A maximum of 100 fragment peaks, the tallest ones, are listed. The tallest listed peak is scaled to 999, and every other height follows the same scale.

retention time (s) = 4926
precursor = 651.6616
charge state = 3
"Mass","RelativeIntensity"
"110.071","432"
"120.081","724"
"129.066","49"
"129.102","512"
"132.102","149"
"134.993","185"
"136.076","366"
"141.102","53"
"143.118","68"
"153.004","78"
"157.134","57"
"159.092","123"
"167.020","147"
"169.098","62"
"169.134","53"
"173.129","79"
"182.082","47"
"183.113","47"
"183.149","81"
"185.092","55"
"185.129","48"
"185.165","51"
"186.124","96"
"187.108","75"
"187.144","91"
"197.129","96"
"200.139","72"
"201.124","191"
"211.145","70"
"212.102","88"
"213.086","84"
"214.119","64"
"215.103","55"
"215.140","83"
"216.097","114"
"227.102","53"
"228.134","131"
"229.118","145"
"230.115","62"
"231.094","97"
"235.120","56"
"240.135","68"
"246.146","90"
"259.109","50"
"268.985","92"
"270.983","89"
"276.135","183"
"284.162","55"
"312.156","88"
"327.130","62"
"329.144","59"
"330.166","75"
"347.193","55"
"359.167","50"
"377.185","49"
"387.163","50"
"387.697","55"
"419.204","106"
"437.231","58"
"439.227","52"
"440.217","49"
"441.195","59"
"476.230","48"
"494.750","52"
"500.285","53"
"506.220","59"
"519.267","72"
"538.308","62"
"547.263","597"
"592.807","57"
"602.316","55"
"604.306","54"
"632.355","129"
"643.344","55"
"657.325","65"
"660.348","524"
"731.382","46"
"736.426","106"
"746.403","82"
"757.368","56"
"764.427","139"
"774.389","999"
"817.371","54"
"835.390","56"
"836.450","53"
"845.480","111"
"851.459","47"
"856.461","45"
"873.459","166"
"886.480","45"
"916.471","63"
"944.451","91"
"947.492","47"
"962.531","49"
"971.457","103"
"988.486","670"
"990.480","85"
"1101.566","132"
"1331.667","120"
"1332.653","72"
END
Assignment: RFDGALNVDLTEFQTNL (prob. 0.99)
Mods: none
Chemical formula: C86H133N23O29
Theoretical neutral mass: 1951.9640 Da
Precursor error: -0.5 ppm
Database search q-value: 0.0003
Ion assignments: F immonium at 120.081, internal GA at 129.066, y1 at 132.102, internal AL-CO at 157.134, internal AL at 185.129, internal NV-CO at 186.124, internal VD-CO at 187.108, internal LT-CO at 187.144, internal LT-H2O at 197.129, internal QT-H2O at 212.102, internal NV at 214.119, internal VD at 215.103, internal LT at 215.140, internal TN at 216.097, y2-H2O at 228.134, y2-NH3 at 229.118, internal QT at 230.115, y2 at 246.146, internal FQ at 276.135, internal NVD at 329.144, y3-NH3 at 330.166, y3 at 347.193, internal FQT at 377.185, b7++ at 387.697, b3 at 419.204, b8++ at 437.231, b4 at 476.230, b9++ at 494.750, a5 at 519.267, b5 at 547.263, b11-H2O++ at 592.807, y5-H2O at 604.306, a6 at 632.355, b12-H2O++ at 657.325, b6 at 660.348, b7-NH3 at 757.368, b7 at 774.389, y7-NH3 at 835.390, b8 at 873.459, y8-H2O at 947.492, b9-NH3 at 971.457, b9 at 988.486, b10 at 1101.566, b12 at 1331.667

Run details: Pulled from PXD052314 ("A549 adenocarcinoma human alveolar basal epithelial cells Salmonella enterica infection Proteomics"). Species in the dataset: Escherichia coli and Homo sapiens. Sample conditions: strain: A549; material: cells. No protease step here; the peptides were measured undigested. Instrument used: Orbitrap Exploris 480. Fragmentation used: HCD.